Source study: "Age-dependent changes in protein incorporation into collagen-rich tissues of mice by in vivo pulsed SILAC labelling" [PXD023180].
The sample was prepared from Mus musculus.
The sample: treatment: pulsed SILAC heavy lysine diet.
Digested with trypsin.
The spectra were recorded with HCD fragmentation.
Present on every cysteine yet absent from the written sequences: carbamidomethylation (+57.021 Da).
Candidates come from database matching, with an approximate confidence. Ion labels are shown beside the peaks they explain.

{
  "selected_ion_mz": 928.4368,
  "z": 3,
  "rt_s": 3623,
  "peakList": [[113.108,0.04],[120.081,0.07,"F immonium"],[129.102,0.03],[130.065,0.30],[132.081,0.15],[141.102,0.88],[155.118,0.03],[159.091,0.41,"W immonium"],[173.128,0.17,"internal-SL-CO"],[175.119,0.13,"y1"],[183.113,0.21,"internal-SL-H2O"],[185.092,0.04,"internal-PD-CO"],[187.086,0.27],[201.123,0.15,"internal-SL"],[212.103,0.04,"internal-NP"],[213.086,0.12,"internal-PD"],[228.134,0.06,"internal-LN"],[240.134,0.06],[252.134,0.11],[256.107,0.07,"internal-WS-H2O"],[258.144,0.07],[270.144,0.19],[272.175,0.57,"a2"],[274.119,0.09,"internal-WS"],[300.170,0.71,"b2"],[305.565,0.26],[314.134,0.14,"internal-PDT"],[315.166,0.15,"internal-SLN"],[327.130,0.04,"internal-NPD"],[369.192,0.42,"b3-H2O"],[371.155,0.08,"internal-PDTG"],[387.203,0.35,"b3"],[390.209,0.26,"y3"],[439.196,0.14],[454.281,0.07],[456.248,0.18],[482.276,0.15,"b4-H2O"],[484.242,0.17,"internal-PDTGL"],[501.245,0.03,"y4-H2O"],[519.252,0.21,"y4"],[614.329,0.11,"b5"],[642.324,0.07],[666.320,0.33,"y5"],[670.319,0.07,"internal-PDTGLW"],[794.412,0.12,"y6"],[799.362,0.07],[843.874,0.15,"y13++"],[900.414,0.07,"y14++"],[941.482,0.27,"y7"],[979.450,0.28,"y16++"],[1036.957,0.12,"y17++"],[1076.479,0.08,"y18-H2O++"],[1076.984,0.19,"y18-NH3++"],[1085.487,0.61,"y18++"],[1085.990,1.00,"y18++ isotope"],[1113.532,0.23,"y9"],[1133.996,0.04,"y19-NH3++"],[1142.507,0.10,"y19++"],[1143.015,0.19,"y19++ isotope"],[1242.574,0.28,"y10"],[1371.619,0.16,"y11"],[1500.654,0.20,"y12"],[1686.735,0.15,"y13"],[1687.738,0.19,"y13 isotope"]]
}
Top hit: LWSLNPDTGLWEEEGDFKFESQR (99%)
Modified residues: none
Chemical formula: C126H179N31O41
Theoretical neutral mass: 2782.2875 Da
Backbone bonds with an ion: 18 of 22
From protein: Cartilage intermediate layer protein 1 (Cilp, Q66K08)
Location: 698-720
Organism: Mus musculus
Precursor neutral mass: 2782.289 Da
Residues the ladder does not order: L1-W2, T8-G9, G15-D16, S21-Q22